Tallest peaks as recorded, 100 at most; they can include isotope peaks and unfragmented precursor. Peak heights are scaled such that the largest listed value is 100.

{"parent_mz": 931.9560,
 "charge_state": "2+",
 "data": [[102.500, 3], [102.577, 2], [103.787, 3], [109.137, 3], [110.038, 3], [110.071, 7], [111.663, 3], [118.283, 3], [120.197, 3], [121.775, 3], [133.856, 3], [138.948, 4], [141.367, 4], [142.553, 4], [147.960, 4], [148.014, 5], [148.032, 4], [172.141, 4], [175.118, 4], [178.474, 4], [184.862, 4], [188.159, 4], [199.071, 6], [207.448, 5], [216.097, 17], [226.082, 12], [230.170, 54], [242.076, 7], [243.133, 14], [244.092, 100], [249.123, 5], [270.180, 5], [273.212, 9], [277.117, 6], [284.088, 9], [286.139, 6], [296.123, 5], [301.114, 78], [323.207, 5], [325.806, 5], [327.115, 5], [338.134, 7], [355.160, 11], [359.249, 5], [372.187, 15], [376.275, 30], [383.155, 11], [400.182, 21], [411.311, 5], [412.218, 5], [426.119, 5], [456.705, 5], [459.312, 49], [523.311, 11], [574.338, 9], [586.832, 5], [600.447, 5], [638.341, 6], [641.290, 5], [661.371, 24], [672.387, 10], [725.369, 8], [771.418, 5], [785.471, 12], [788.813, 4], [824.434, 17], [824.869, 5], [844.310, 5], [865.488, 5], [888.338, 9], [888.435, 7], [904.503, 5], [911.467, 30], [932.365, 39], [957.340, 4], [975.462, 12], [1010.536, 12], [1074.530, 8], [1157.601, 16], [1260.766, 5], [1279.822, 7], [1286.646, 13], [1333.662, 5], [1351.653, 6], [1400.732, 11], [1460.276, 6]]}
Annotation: 216.097: a2+, 226.082: b2-H2O+, 230.170: tag ion, 244.092: b2+, 270.180: GVI internal, 284.088: b3-NH3+, 286.139: EGV internal, 301.114: b3+, 338.134: SYS internal, 359.249: y1-NH3+, 372.187: a4+, 376.275: y1+, 383.155: b4-NH3+, 400.182: b4+, 459.312: y2-CH4SO+, 523.311: y2+, 574.338: y3-CH4SO+, 638.341: y3+, 661.371: y4-CH4SO+, 725.369: y4+, 824.434: y5-CH4SO+, 911.467: y6-CH4SO+, 1010.536: y7-CH4SO+, 1074.530: y7+, 1157.601: y8-CH4SO+, 1286.646: y9-CH4SO+
Top candidate: NEGVIEFVSYSDM[Oxidation]K[TMT6plex] 99%
Mods: oxidation on M13 and a TMT 6/10/11-plex tag on K14
Formula: C79[13C]4H128N17[15N]O28S
Theoretical neutral mass: 1861.8971 Da
Error: +0.2 ppm
Matched intensity: 61%
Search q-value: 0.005
From protein: Serine/arginine-rich splicing factor 4 (Srsf4, Q8VE97)
Taxon: Mus musculus

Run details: Species sampled: Mus musculus. Sample conditions: strain: C57BL/6J; genotype: wild type. The protein sample was treated with trypsin for digestion. The spectra were recorded on Orbitrap Fusion Lumos.